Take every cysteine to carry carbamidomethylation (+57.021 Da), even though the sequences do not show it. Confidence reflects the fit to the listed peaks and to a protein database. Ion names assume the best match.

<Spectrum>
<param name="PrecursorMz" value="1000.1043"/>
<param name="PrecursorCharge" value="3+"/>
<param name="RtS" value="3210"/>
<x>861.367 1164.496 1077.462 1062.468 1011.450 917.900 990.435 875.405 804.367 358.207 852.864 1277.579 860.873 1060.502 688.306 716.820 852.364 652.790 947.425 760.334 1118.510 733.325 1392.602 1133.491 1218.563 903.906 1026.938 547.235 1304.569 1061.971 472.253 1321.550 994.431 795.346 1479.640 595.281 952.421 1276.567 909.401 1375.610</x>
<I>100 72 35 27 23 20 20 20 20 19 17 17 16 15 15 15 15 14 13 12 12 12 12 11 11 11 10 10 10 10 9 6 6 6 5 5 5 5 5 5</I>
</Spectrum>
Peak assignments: 861.367 [b16++] | 1164.496 [y11+] | 1077.462 [y10+] | 1062.468 [b20++] | 917.900 [b17++] | 990.435 [y9+] | 875.405 [y8+] | 804.367 [y7+] | 358.207 [y3+] | 852.864 [b16-H2O++ isotope] | 1277.579 [y12+] | 1060.502 [b9+] | 688.306 [b12++] | 716.820 [b13++] | 852.364 [b16-H2O++] | 652.790 [b11++] | 947.425 [b8+] | 760.334 [b14++] | 733.325 [y6+] | 1392.602 [y13+] | 1133.491 [b22++] | 1304.569 [b11+] | 472.253 [y4+] | 994.431 [prec-NH3+++] | 1479.640 [y14+] | 595.281 [b10++] | 952.421 [b18-H2O++] | 1375.610 [b12+]
Candidates:
* LSHEDDHILEDAGSSDISSDAACTNPNK (almost certain, 99%)
Modified residues: only the fixed ones
Precursor error: +0.6 ppm
Intensity explained: 81%
From protein: PHD finger protein 3 (PHF3, Q92576)
Protein's organism: Homo sapiens
Precursor neutral mass: 2997.291 Da
Stretches of unproven order: L1-I8, C23-T24, P26-K28

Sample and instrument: The sample is from Homo sapiens. Sample conditions: strain: U2OS; treatment: hydroxyurea; time: 2 h; extract: His10-SUMO-2 conjugate purification (denaturing). The peptides come from proteins digested with trypsin. Peptide fragmentation: HCD.